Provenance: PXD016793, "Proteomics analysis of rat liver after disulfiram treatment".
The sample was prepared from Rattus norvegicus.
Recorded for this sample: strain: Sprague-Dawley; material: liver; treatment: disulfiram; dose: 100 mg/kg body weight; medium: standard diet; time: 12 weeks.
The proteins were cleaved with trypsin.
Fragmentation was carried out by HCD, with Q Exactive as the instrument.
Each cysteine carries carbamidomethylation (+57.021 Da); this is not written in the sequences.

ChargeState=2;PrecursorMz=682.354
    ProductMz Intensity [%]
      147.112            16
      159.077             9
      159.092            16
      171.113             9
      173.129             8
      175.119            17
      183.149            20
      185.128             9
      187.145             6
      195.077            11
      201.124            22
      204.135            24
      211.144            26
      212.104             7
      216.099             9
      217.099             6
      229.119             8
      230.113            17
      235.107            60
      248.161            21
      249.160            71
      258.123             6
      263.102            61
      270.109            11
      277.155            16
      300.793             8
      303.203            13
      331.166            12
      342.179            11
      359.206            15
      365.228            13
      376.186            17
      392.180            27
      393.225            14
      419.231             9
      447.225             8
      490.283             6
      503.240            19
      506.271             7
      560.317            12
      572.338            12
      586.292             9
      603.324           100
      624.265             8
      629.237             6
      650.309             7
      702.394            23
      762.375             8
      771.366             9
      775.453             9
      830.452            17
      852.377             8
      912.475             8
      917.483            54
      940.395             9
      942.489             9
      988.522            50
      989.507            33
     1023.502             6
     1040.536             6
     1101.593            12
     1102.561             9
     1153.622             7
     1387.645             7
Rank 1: N[+0.9840]FLASQVPFPSR
Posterior probability: 95%
PTMs: deamidation on N1; Formula: C63H94N16O18; Calculated monoisotopic mass: 1362.6932 Da; Share of listed intensity explained: 46%; Bonds covered: 10 of 11; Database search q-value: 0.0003; Protein's organism: Rattus norvegicus
Ions assigned: y5+ = 603.324 | b2+ = 263.102 | a2+ = 235.107 | y8+ = 917.483 | y9+ = 988.522 | y6+ = 702.394 | y7+ = 830.452 | y1+ = 175.119 | b3+ = 376.186 | y3+ = 359.206 | y10+ = 1101.593 | y3-NH3+ = 342.179 | b10+ = 1102.561 | LA internal = 185.128 | AS internal = 159.077 | y5-NH3+ = 586.292 | SQ internal = 216.099 | a4+ = 419.231 | b4+ = 447.225 | y4+ = 506.271